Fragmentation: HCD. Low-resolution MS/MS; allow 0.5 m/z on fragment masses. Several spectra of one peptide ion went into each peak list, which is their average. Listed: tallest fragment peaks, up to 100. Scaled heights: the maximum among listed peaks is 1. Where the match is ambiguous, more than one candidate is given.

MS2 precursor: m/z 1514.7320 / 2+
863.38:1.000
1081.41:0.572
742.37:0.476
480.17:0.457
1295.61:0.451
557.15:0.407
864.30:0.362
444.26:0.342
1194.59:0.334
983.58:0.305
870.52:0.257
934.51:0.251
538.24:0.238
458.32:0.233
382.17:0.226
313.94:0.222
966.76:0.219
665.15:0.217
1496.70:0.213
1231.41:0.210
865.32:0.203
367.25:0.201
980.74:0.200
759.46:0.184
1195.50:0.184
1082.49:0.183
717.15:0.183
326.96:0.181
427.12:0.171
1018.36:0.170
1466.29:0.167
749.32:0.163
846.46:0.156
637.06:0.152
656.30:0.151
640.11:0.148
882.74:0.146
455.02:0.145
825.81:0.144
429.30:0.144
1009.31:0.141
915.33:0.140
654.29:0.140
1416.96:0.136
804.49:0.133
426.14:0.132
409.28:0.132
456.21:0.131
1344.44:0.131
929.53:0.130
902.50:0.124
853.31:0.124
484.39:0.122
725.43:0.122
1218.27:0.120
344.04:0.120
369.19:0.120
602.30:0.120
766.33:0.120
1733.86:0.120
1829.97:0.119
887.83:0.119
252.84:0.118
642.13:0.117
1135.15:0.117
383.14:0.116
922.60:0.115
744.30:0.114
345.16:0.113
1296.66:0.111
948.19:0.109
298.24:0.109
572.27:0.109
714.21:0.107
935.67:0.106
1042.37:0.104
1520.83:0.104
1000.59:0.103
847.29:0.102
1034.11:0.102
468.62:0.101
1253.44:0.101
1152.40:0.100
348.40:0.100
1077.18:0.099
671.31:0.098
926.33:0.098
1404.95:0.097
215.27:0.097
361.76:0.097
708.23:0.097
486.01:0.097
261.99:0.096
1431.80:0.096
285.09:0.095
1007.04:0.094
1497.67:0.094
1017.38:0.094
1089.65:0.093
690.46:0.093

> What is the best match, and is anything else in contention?
VDTQINAQLTDSYNGLTIM[Oxidation]APTNAAFDK
Probability: 0.99
Next best: n/a

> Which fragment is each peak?
b2 at 215.27; y2 at 261.99; b3-H2O at 298.24; y3 at 409.28; b4-H2O at 426.14; b4-NH3 at 427.12; b4 at 444.26; y4 at 480.17; b5 at 557.15; b6-NH3 at 654.29; y6 at 665.15; b6 at 671.31; b7-NH3 at 725.43; b7 at 742.37; y7-NH3 at 749.32; y7 at 766.33; y8-NH3 at 846.46; y8-NH3 M+1 at 847.29; b8-NH3 at 853.31; y8 at 863.38; y8 M+1 at 864.30; b8 at 870.52; y9 at 934.51; y9 M+1 at 935.67; b9 at 983.58; y10 at 1081.41; y10 M+1 at 1082.49; y11 at 1194.59; y11 M+1 at 1195.50; y12 at 1295.61; y12 M+1 at 1296.66; b13-H2O at 1431.80; b16 at 1733.86; y17 at 1829.97